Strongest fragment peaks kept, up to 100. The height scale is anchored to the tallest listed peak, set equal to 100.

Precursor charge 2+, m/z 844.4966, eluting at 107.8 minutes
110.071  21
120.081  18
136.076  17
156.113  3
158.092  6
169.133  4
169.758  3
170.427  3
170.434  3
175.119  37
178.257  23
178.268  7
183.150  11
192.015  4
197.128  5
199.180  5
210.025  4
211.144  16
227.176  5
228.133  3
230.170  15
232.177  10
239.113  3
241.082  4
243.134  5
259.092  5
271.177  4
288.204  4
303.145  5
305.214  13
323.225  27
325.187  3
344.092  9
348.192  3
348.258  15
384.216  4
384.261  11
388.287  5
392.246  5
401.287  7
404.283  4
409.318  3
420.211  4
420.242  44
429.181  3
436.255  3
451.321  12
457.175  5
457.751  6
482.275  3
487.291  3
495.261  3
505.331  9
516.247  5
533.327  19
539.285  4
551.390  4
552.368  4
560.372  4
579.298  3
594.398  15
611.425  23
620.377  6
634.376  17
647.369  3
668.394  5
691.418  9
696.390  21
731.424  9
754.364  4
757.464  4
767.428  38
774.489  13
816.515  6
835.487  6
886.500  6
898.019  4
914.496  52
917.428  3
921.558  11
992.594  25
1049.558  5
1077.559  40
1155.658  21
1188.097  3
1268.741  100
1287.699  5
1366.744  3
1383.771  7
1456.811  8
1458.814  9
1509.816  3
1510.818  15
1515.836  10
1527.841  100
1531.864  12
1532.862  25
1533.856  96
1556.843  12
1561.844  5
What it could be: {"(tmtpro)-DLYAFYPLLIR": "99%"}
Calculated mass: 1686.9670 Da
Precursor mass error: +6.9 ppm
Explained intensity: 50%
Backbone bonds with an ion: 9 of 10
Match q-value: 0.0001
Precursor neutral mass: 1686.979 Da
Residues whose order the peaks leave open: P7-L8
Fragment annotation: 1268.741 [y10], 914.496 [b5], 420.242 [b1], 1077.559 [b6], 767.428 [b4], 175.119 [y1], 992.594 [y8], 611.425 [y5], 696.390 [b3], 1155.658 [y9], 533.327 [b2], 120.081 [imm F], 136.076 [imm Y], 211.144 [internal PL], 594.398 [y5-NH3], 774.489 [y6], 305.214 [intact tag], 183.150 [internal PL-CO], 921.558 [y7], 384.261 [y3-NH3], 505.331 [a2], 401.287 [y3], 886.500 [a5], 835.487 [p-H2O++], 158.092 [y1-NH3], 1287.699 [b8], 392.246 [a1], 1049.558 [a6], 668.394 [a3], 199.180 [internal LL-CO], 227.176 [internal LL], 757.464 [y6-NH3], 288.204 [y2], 271.177 [y2-NH3], 487.291 [internal YPLL], 348.192 [internal LYA], 495.261 [internal LYAF]

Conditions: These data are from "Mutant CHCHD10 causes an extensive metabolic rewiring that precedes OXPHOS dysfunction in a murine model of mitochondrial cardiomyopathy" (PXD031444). The sample derives from Mus musculus. Conditions of this sample: material: heart. Proteins were digested with trypsin. Recorded with HCD fragmentation (instrument: Orbitrap Fusion Lumos).